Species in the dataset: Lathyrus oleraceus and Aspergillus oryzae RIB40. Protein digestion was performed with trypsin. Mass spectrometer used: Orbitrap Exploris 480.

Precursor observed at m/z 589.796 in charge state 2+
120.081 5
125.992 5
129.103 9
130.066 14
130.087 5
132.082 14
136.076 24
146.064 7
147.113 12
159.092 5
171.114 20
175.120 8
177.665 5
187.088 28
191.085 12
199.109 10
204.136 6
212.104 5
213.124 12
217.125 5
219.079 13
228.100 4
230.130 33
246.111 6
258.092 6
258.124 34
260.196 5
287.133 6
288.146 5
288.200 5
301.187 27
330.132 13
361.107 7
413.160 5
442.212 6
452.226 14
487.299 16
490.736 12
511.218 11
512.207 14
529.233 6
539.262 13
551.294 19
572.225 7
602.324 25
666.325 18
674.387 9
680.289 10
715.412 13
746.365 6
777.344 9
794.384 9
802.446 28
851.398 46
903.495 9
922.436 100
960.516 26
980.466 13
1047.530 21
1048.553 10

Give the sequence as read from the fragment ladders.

Precursor (2+) at m/z 589.796: neutral mass 1177.577 Da.

Reading from the C-terminal end, the y series starts at water plus a proton (19.018):
y1 175.120: +156.102 = R
y2 288.200: +113.080 = L/I
y4 487.299: +199.099 = a gap that could be A + Q
y5 602.324: +115.025 = D
y6 715.412: +113.088 = L/I
y7 802.446: +87.034 = S
y8 903.495: +101.049 = T
y9 960.516: +57.021 = G
y10 1047.530: +87.014 = S
Subtract the last y ion from the whole peptide (MH+): 131.05 = M

Combined: MSGTSLD[199.099 Da]LR. These steps give only the mass of each gap. Any L could be I.

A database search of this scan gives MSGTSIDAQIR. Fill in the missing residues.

AQ weighs 199.096, for the gap of 199.099.
Its calculated mass is 1177.576 Da, and the precursor gives 1177.577.

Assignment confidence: 99%
Peak identities: y1+ 175.120; a2+ 191.085; b2+ 219.079; internal SGT-H2O 228.100; internal SGT 246.111; b3-H2O+ 258.092; y2+ 288.200; y4+ 487.299; y5+ 602.324; y6+ 715.412; y7+ 802.446; y8+ 903.495; y9+ 960.516; y10+ 1047.530